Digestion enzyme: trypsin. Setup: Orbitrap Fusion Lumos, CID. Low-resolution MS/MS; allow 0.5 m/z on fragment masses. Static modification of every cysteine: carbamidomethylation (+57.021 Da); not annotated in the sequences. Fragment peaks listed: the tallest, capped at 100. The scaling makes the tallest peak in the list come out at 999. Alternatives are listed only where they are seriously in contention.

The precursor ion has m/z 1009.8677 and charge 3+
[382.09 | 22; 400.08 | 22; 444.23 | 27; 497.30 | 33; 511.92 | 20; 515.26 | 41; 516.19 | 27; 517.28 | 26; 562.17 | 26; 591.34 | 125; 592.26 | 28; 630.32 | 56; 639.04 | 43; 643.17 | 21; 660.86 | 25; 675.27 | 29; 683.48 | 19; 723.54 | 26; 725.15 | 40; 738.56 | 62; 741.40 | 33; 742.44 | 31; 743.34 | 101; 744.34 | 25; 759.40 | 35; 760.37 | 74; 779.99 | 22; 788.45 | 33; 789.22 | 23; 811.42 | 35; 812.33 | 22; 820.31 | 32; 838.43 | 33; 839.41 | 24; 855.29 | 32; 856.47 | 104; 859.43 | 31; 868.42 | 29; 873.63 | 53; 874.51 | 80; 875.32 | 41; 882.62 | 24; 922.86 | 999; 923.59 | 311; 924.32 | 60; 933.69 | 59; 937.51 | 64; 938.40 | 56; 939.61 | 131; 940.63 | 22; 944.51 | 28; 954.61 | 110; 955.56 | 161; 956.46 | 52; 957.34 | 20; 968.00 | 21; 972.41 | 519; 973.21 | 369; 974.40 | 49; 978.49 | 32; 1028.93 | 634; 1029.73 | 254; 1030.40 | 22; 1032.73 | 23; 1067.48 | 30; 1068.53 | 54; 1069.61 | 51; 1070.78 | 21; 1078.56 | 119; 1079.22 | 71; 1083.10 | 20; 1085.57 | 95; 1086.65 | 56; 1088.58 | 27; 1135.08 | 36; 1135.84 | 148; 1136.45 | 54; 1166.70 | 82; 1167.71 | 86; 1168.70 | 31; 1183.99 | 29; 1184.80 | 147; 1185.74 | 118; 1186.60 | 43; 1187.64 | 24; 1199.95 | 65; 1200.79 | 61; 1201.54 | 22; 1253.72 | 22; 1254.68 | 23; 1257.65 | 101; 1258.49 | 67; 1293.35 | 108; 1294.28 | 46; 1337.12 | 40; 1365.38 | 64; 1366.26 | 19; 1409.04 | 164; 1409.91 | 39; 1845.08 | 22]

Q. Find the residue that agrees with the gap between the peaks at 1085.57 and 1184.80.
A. The peaks are 99.23 apart, matching valine (V) with residue mass 99.07.

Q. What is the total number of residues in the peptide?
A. 30 amino acid residues.

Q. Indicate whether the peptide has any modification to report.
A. None to report.

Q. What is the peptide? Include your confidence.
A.
1. LVSGSADENVLVPTAVGAARPTAFIPESMK, probability 99%

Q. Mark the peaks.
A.
m/z 444.23: b5
m/z 497.30: b6-H2O
m/z 515.26: b6
m/z 591.34: y5
m/z 592.26: y5 isotope
m/z 630.32: b7
m/z 741.40: b8-H2O
m/z 759.40: b8
m/z 856.47: b9-NH3 or y25-H2O^3
m/z 922.86: y18^2
m/z 939.61: y28^3
m/z 954.61: b20^2 or b10-H2O
m/z 955.56: b10-NH3
m/z 956.46: b10-NH3 isotope
m/z 1028.93: y20^2
m/z 1068.53: b11-NH3
m/z 1078.56: y21^2
m/z 1085.57: b11
m/z 1086.65: b11 isotope
m/z 1166.70: b12-H2O
m/z 1167.71: b12-NH3
m/z 1168.70: b12-NH3 isotope
m/z 1184.80: b12
m/z 1185.74: b12 isotope
m/z 1257.65: y24^2

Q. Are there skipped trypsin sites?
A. There are none.

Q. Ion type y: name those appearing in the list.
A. y5, y18, y20, y21, y24 and y28.